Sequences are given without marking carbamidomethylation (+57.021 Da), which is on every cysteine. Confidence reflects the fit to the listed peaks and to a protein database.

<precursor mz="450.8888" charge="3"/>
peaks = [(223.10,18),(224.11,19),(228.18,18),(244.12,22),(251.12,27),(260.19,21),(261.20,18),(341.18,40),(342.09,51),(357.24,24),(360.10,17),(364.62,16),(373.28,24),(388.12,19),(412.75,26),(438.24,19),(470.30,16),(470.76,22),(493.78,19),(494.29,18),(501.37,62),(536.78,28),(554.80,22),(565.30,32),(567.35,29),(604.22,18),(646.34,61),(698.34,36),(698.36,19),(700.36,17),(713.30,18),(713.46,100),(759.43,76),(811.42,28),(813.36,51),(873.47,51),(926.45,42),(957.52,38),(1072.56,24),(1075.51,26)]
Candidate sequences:
#1 MFDDEPDKILK	99%
PTMs: none | Monoisotopic mass: 1349.6537 Da | Precursor error: -6.8 ppm | Backbone bonds with an ion: 6 of 10 | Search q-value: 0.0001 | Species: Flavobacterium johnsoniae
Ion assignments:
ion	m/z
y2	260.19
y3	373.28
y4	501.37
y6	713.46
y6²⁺	357.24
y8	957.52
y9	1072.56
y9²⁺	536.78
y7-H2O²⁺	412.75
y8-NH3²⁺	470.76
a2	251.12
internal PDK	341.18
internal DDE	360.10
internal DKIL	470.30
internal PDKIL	567.35

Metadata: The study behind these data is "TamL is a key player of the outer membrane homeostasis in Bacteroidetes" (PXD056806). Sample from Flavobacterium johnsoniae. Recorded for this sample: medium: CYE medium. Digest: trypsin. The experiment used timsTOF Pro as its mass spectrometer.